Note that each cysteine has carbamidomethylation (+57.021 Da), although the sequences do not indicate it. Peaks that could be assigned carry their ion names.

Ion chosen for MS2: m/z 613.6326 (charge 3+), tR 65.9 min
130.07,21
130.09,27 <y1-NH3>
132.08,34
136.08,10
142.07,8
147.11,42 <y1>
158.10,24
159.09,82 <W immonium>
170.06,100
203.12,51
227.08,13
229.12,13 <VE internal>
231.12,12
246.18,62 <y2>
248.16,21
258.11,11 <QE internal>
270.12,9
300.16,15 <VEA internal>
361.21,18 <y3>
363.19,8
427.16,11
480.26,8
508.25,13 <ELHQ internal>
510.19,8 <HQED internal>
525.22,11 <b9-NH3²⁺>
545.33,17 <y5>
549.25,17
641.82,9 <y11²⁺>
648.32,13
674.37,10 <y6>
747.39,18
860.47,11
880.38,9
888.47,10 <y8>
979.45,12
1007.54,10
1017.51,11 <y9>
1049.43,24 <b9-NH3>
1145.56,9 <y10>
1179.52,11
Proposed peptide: WGAELHQEDVEAIDVK - very high, 99%
PTMs: none
Elemental formula: C81H123N21O28
Calculated monoisotopic mass: 1837.8846 Da
Precursor error: -4.7 ppm
Intensity explained: 48%
Cleavages seen: 9 of 15
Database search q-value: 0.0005
From protein: Thioredoxin reductase (KK1_006300, A0A151U2X8)
Position in protein: 149-164
Apparently also in the isolation window: MVEAASDKFIVVADDTK (3+, m/z 613.65): b2 = 231.12, y2 = 248.16, y3 = 363.19, y5 = 549.25, y6 = 648.32, y7 = 747.39, y8 = 860.47, b9 = 979.45, y9 = 1007.54

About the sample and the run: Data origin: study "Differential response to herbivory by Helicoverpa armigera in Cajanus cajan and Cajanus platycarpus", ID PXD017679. The sample under study is from Cajanus cajan. Experimental condition: material: leaf. Proteolysis: trypsin. The data come from Q Exactive HF.